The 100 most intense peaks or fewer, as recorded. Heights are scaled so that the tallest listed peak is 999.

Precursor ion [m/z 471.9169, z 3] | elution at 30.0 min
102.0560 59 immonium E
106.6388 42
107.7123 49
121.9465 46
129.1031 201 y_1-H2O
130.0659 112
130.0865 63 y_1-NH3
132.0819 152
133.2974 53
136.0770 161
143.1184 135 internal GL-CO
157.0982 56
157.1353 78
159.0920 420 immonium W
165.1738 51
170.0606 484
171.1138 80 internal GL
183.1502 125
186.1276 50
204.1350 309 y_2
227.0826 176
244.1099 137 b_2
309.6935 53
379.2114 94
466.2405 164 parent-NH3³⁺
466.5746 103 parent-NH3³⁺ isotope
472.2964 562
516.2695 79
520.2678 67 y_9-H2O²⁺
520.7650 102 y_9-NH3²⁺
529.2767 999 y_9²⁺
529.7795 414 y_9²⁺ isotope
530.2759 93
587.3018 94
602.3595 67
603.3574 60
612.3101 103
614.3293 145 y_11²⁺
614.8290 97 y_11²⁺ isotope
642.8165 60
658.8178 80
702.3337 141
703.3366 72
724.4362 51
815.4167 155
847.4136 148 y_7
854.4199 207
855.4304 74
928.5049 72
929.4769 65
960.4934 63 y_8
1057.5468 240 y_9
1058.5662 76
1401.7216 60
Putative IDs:
  WGLPIWRGEDGK | 99%
Error: +6.2 ppm
Share of listed intensity explained: 50%
Cleavages seen: 6 of 11
From protein: Adenylyl-sulfate reductase (DEACI_0465, A0A8S0XAH9)
Protein's organism: Acididesulfobacillus acetoxydans

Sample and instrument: Sample origin: Acididesulfobacillus acetoxydans. Recorded for this sample: strain: DSM 29876; material: cells; medium: anoxic basal medium with glycerol and yeast extract; time: mid-exponential phase; treatment: nitrate as electron acceptor (20 mM nitrate). The digestion used trypsin. MS2 spectra: HCD, acquired on Orbitrap Exploris 480.